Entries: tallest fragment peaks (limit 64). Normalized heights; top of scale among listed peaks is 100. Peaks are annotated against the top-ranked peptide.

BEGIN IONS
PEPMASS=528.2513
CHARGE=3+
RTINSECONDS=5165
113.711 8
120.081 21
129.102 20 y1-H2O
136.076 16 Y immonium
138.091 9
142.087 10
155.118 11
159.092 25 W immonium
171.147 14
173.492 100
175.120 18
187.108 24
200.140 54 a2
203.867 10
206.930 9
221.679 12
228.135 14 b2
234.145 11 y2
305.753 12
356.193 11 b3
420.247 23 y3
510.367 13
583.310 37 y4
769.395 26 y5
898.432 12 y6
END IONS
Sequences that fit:
- NLQEAEEWYK(+58.01)SK (moderate)
Observed mass: 1581.732 Da

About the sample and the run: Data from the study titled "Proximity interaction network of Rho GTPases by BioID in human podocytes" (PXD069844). Organism: Homo sapiens. Sample conditions: material: immortalized podocytes, streptavidin pulldown. Cleavage enzyme: trypsin. The instrument used was Orbitrap Fusion.